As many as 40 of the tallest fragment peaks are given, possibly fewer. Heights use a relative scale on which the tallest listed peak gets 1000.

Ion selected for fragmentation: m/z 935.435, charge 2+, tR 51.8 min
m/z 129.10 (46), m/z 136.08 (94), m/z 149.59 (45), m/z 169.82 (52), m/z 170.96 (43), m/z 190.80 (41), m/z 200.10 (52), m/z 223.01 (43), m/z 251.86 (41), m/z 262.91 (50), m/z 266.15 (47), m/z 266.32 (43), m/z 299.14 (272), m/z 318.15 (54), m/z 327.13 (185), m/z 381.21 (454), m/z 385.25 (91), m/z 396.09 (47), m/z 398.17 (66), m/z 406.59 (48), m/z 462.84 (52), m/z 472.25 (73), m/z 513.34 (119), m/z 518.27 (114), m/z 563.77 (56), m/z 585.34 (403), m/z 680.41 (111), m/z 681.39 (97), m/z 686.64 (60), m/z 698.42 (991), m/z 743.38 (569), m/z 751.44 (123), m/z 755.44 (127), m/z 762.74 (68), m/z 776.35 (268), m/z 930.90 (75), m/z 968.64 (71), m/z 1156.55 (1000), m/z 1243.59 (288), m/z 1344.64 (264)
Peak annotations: 381.21: y4; 518.27: y5 +H; 743.38: y7 +PQ; 1156.55: y11; 1243.59: y12 +S; 1344.64: y13 +T; 327.13: b2 +YY; 398.17: b3 +A; 266.15: y3-H2O; 299.14: a2; 200.10: int. AQ; 136.08: immonium Y
Likeliest peptide: YYAQTSPQGMPQHPPAP
Certainty: very strong
Alternative assignments: none close
Chemical formula: C84H120N22O25S | Monoisotopic mass: 1868.8516 Da | Matched intensity: 50% | Protein: Far upstream element-binding protein 1 (FUBP1, Q96AE4) | Species: Homo sapiens | Observed mass: 1868.855 Da | Residues whose order the peaks leave open: P7-M10, P11-Q12, P14-P17

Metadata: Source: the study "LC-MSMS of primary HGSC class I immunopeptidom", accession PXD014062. This one is from Homo sapiens. Sample details: material: ovarian tumor tissue; clinical group: high-grade serous ovarian carcinoma; extract: MHC class I immunoprecipitated peptides (W6/32). Undigested sample; no protease applied. Instrument = Q Exactive HF.